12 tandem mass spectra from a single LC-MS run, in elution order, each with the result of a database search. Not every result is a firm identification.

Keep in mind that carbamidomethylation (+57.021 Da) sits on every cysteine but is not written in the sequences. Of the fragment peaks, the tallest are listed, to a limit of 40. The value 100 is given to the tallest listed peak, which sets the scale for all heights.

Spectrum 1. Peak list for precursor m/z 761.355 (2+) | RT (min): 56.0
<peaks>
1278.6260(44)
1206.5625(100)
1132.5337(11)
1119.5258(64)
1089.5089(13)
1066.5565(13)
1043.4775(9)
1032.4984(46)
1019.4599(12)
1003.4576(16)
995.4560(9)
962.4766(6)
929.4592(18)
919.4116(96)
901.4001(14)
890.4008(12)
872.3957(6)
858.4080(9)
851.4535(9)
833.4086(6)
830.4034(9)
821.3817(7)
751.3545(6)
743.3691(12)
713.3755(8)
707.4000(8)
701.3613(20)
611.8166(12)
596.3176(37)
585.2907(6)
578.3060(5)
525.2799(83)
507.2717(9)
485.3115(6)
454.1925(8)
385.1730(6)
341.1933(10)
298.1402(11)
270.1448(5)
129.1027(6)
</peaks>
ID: DSISSLCYAPSHGK (prob. 99%)
Modified residues: only the fixed ones | Protein's organism: Toxoplasma gondii | Neutral mass: 1520.695 Da
Identified fragments: 341.1933: y3; 525.2799: y5; 596.3176: y6; 919.4116: y8; 1032.4984: y9; 1119.5258: y10; 1206.5625: y11; 129.1027: y1-H2O; 507.2717: y5-H2O; 578.3060: y6-H2O; 901.4001: y8-H2O; 298.1402: b3-H2O; 385.1730: b4-H2O; 585.2907: b6-H2O

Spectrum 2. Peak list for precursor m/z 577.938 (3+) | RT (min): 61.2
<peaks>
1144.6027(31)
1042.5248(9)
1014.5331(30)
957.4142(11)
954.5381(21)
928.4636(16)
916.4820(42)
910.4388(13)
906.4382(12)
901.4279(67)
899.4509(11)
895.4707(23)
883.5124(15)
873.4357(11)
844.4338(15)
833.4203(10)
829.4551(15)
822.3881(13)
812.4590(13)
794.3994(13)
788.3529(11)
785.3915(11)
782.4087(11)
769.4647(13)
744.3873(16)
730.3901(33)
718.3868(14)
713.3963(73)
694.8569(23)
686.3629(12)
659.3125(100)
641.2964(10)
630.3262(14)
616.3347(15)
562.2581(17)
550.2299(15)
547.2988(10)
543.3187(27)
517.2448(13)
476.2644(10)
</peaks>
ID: CLTAAIADGAEPSNEGR (prob. 90%)
Modified residues: only the fixed ones | Neutral mass: 1730.792 Da
Identified fragments: 562.2581: y5; 659.3125: y6; 788.3529: y7; 517.2448: b5; 630.3262: b6; 641.2964: y6-H2O

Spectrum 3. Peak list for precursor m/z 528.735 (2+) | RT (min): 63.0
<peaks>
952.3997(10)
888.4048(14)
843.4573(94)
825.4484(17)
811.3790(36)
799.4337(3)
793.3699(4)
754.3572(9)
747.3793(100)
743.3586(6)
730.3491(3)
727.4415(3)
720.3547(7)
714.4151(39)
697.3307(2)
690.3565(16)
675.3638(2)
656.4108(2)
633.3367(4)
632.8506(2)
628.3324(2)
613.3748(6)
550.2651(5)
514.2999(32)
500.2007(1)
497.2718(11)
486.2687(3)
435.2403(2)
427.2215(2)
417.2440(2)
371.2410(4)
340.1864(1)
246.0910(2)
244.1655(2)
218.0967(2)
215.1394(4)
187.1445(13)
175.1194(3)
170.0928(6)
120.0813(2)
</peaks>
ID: NMGGFDM(ox)IR (prob. 90%)
Modified residues: oxidation on M7 | Protein's organism: Toxoplasma gondii | Neutral mass: 1055.455 Da
Identified fragments: 175.1194: y1; 435.2403: y3; 550.2651: y4; 697.3307: y5; 754.3572: y6; 811.3790: y7; 246.0910: b2; 371.2410: y3-CH4SO; 486.2687: y4-CH4SO; 633.3367: y5-CH4SO; 690.3565: y6-CH4SO; 747.3793: y7-CH4SO; 793.3699: y7-H2O; 218.0967: a2; 120.0813: immonium F
Another precursor seems to contribute: TLETVPLER, 2+, precursor 529.30. Ions: 215.1394: b2; 417.2440: y3; 514.2999: y4; 714.4151: y6; 843.4573: y7

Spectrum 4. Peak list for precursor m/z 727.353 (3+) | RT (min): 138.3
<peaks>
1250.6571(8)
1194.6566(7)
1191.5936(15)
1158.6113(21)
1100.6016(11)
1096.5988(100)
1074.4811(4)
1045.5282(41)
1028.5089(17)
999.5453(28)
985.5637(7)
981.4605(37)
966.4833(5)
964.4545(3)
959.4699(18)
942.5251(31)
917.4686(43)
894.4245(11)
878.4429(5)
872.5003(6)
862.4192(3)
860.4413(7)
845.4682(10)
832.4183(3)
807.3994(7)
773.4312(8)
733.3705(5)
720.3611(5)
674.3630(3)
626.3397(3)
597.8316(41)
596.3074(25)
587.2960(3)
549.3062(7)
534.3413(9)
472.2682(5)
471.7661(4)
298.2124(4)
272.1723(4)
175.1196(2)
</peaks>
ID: HLVLAPWCEDPESEEQIK (prob. 90%)
Modified residues: only the fixed ones | Neutral mass: 2179.037 Da
Identified fragments: 733.3705: y6; 862.4192: y7; 959.4699: y8; 1074.4811: y9; 534.3413: b5

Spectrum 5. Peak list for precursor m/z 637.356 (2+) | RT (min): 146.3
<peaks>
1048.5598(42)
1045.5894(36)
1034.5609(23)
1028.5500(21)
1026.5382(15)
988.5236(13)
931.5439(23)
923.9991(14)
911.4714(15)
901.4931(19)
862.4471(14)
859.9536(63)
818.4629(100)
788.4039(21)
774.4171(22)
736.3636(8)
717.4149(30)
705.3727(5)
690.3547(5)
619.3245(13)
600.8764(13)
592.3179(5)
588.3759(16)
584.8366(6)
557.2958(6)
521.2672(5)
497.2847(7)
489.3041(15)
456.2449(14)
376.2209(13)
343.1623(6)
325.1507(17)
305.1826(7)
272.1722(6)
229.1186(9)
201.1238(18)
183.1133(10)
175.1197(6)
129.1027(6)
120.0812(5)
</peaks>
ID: EVNLTEVIASAK (prob. 99%)
Modified residues: none | Neutral mass: 1272.697 Da
Identified fragments: 305.1826: y3; 376.2209: y4; 489.3041: y5; 588.3759: y6; 717.4149: y7; 818.4629: y8; 931.5439: y9; 1045.5894: y10; 229.1186: b2; 343.1623: b3; 456.2449: b4; 557.2958: b5; 129.1027: y1-H2O; 325.1507: b3-H2O; 201.1238: a2

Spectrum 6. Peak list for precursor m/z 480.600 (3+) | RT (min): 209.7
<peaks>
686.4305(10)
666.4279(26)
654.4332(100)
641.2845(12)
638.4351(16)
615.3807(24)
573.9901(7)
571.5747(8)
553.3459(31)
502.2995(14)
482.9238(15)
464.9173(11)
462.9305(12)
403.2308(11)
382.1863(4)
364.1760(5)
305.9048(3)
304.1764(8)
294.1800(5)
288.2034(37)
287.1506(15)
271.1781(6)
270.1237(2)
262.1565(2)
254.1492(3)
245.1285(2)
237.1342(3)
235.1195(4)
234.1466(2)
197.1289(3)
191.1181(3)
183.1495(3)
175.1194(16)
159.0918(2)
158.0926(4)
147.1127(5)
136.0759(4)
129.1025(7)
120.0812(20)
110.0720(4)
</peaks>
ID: FPHVCLALVDLR (prob. 99%)
Modified residues: only the fixed ones | Protein's organism: Toxoplasma gondii | Neutral mass: 1438.778 Da
Identified fragments: 175.1194: y1; 288.2034: y2; 403.2308: y3; 502.2995: y4; 615.3807: y5; 245.1285: b2; 382.1863: b3; 641.2845: b5; 158.0926: y1-NH3; 271.1781: y2-NH3; 364.1760: b3-H2O; 110.0720: immonium H; 120.0812: immonium F

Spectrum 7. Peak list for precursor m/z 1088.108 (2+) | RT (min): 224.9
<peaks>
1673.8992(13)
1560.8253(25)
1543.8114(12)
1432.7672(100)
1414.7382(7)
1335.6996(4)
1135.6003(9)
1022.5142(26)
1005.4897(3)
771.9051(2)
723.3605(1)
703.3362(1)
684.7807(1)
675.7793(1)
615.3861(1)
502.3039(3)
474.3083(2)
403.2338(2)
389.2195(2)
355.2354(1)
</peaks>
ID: VLAAFIQPSLLPTTSSSSSLR (prob. 90%)
Modified residues: none | Protein's organism: Toxoplasma gondii | Neutral mass: 2174.201 Da
Identified fragments: 723.3605: y7; 1022.5142: y10; 1135.6003: y11; 1335.6996: y13; 1432.7672: y14; 1560.8253: y15; 1673.8992: y16; 355.2354: b4; 502.3039: b5; 615.3861: b6; 1005.4897: y10-NH3; 1414.7382: y14-H2O; 1543.8114: y15-NH3; 771.9051: y15-H2O^2+; 474.3083: a5; 389.2195: int. FIQ; 403.2338: int. LAAF

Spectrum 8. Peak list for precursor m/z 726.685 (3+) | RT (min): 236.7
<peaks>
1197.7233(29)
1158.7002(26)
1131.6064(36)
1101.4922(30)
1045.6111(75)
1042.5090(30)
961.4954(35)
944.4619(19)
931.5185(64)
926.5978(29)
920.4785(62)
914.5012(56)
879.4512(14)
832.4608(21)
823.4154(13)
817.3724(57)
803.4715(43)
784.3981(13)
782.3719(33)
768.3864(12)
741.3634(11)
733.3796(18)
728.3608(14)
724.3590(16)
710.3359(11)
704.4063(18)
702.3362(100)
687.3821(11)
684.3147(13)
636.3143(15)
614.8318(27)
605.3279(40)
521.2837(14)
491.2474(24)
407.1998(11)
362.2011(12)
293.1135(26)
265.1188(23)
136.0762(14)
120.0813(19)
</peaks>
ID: NFDVGANVFLGNLDPDVDEK (prob. 60%)
Neutral mass: 2177.033 Da
Identified fragments: 702.3362: y6; 1101.4922: y10; 823.4154: y15^2+; 817.3724: b8; 684.3147: y6-H2O; 120.0813: immonium F

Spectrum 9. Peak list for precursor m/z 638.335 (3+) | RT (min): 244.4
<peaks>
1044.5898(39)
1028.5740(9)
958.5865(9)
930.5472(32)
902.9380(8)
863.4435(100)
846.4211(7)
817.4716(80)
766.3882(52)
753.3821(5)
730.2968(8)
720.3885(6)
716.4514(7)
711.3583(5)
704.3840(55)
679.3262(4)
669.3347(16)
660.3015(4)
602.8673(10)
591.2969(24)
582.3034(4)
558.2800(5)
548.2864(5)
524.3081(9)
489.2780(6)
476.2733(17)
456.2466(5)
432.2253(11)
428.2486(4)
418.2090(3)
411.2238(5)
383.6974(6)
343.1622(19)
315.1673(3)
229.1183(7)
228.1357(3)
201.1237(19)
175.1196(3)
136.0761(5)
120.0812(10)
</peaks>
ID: LLQSLYNAFPPSFPYR (prob. 90%)
Modified residues: none | Protein's organism: Toxoplasma gondii | Neutral mass: 1911.983 Da
Identified fragments: 175.1196: y1; 582.3034: y4; 669.3347: y5; 766.3882: y6; 383.6974: y6^2+; 863.4435: y7; 432.2253: y7^2+; 418.2090: y3-NH3; 846.4211: y7-NH3; 120.0812: immonium F; 136.0761: immonium Y
Another precursor seems to contribute: DLNLLLDSLEK, 2+, precursor 636.86. Ions: 229.1183: b2; 343.1622: b3; 456.2466: b4; 476.2733: y4; 591.2969: y5; 704.3840: y6; 817.4716: y7; 930.5472: y8; 1044.5898: y9

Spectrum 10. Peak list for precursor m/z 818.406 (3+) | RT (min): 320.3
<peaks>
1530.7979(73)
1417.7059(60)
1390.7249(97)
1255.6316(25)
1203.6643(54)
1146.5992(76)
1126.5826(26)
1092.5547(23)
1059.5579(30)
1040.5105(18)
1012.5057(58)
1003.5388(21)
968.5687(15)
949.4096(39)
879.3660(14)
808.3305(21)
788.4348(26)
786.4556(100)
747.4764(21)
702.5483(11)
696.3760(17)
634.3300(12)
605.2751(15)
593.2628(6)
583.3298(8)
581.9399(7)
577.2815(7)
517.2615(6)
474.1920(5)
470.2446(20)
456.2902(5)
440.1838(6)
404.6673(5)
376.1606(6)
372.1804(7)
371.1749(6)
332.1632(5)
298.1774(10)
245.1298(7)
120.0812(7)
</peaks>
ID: QVNDFM(ox)GAALPFSCLPCLVLGK (prob. 90%)
Modified residues: oxidation on M6 | Protein's organism: Toxoplasma gondii | Neutral mass: 2452.196 Da
Identified fragments: 786.4556: y7; 1146.5992: y10; 1390.7249: y12; 808.3305: b7; 879.3660: b8; 332.1632: int. PFS; 371.1749: int. CLP; 470.2446: int. PCLV; 583.3298: int. PCLVL; 605.2751: int. PFSCL; 120.0812: immonium F

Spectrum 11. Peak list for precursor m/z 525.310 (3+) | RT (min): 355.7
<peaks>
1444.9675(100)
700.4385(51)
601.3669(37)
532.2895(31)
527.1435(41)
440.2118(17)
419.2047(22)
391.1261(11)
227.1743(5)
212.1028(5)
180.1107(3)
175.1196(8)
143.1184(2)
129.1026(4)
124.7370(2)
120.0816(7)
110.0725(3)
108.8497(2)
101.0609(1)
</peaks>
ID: RFDLLTQVAELLR (prob. 90%)
Modified residues: none | Neutral mass: 1572.908 Da
Identified fragments: 175.1196: y1; 601.3669: y5; 700.4385: y6; 419.2047: b3; 532.2895: b4; 227.1743: int. LL; 120.0816: immonium F

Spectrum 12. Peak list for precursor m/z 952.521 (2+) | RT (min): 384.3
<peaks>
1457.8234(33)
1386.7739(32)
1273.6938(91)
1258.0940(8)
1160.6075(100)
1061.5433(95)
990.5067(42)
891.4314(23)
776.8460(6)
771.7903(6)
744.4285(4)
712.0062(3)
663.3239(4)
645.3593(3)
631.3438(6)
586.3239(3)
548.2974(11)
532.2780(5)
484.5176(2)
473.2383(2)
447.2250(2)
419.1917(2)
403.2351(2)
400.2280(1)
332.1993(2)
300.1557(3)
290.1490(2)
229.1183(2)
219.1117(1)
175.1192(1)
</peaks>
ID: VEAFALLVAVVEDMNKR (prob. 99%)
Modified residues: none | Protein's organism: Toxoplasma gondii | Neutral mass: 1903.027 Da
Identified fragments: 175.1192: y1; 548.2974: y4; 663.3239: y5; 891.4314: y7; 990.5067: y8; 1061.5433: y9; 1160.6075: y10; 1273.6938: y11; 1386.7739: y12; 1457.8234: y13; 229.1183: b2; 300.1557: b3; 447.2250: b4; 631.3438: b6; 744.4285: b7; 400.2280: y3-NH3; 219.1117: int. AF; 290.1490: int. AFA; 332.1993: int. FAL; 403.2351: int. AFAL; 419.1917: int. EAFA

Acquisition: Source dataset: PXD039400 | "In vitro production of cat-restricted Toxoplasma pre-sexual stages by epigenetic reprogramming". Species in the dataset: Homo sapiens and Toxoplasma gondii RH. Sample details: strain: RH AP2XII-1 mAID / AP2XI-2 mAID; material: infected human foreskin fibroblast cells; genotype: AP2XII-1 and AP2XI-2 conditional double knockdown (auxin-inducible degron); treatment: indole-3-acetic acid (AP2 depletion); time: 48 h; medium: DMEM with 10% fetal bovine serum. The enzyme used for digestion was trypsin. Note that the instrument was Q Exactive HF.